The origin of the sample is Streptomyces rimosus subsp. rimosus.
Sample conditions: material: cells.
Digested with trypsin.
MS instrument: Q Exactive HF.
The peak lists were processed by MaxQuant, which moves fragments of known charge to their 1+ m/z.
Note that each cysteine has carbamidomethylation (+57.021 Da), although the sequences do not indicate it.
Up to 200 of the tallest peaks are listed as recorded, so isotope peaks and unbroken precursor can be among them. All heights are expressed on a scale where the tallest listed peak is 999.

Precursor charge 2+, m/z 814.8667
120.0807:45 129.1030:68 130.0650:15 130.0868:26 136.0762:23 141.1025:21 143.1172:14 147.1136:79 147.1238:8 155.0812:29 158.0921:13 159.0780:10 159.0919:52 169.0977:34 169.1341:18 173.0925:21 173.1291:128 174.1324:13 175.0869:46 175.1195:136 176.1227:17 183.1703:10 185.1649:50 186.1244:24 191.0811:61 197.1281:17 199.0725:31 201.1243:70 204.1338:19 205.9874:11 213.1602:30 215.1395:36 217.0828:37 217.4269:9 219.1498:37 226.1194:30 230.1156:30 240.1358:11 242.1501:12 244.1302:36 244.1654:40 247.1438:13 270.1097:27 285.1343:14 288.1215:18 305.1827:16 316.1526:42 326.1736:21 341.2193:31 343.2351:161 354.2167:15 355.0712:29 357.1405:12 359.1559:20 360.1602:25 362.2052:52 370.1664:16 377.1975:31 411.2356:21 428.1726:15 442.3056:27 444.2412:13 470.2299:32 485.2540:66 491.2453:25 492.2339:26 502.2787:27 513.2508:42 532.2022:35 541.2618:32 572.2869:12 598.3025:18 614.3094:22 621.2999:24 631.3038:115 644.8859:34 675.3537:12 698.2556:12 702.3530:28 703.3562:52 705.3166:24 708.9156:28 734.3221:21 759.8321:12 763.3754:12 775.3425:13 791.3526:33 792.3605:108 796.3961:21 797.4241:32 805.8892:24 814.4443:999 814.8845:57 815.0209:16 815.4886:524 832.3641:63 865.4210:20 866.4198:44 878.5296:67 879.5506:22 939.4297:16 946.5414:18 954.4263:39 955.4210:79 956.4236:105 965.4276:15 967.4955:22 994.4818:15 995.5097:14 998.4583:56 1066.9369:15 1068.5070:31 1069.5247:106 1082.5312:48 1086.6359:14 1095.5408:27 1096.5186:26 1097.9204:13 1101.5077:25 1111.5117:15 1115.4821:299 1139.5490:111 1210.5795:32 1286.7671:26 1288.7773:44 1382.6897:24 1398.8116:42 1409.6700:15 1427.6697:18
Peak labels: y1 +R 175.1195, y6 631.3038, y10 1069.5247, b8 998.4583, y1-NH3 158.0921, imm. F 120.0807, y1 13C 176.1227
Proposed sequence: FCDHPLLDPAGACR, low, 40%; LDFHPGEPGADDAMR picked at isotope +1, very low, 5%; none of these, low, 55%
More than one peptide fits the precursor and some of the fragments.
Observed mass: 1627.719 Da